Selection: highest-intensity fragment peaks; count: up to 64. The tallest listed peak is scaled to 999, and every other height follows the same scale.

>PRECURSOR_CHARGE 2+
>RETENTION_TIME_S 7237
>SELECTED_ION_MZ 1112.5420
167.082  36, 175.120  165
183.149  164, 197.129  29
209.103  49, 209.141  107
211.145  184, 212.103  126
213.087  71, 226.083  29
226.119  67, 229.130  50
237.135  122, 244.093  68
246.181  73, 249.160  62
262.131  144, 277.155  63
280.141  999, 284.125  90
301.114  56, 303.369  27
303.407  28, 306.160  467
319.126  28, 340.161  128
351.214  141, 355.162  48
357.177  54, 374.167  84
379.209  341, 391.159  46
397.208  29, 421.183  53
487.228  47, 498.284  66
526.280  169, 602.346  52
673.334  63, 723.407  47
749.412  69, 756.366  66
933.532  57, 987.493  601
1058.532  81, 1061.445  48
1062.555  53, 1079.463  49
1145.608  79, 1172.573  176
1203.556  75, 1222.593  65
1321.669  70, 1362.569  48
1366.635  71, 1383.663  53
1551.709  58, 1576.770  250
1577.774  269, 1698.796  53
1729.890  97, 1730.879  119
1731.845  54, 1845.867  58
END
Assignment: AAHVFFTDSCPDALFNELVK
Reliability: 99%
Alternatives: none close
Theoretical neutral mass: 2223.0670 Da
Precursor mass error: +1.1 ppm
Matched intensity: 38%
Protein match: Syntaxin binding protein 1 (STXBP1, A0ABI8ALC4)
Location: 101-120
Neutral mass: 2223.069 Da
Stretches of unproven order: A1-H3, T7-C10, P11-D12, N16-L18, V19-K20
Peak annotations: 280.141 [b(3)] | 379.209 [b(4)] | 526.280 [b(5)] | 262.131 [b(3)-H2O] | 351.214 [a(4)] | 284.125 [int PDA] | 1145.608 [y(10)] | 246.181 [y(2)] | 749.412 [y(6)] | 756.366 [b(7)-H2O] | 673.334 [b(6)] | 1551.709 [y(14)] | 1845.867 [y(16)] | 933.532 [y(8)] | 357.177 [int NEL] | 1698.796 [y(15)] | 602.346 [y(5)] | 1079.463 [b(10)] | 1362.569 [b(13)] | 1061.445 [b(10)-H2O] | 391.159 [int FNE] | 397.208 [int PDAL]

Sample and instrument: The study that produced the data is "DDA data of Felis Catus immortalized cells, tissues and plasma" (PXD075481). Sample species: Felis catus. Resource study building a PeptideAtlas of the domestic cat proteome from immortalized feline cell lines, several tissues and serum using DDA proteomics. Tissues come from a single healthy cat, acquired as technical replicate runs; the aim is identification coverage, not comparison between groups. The sample: material: brain tissue; health: healthy. The digestion used trypsin. Instrument: Q Exactive HF; fragmentation: HCD.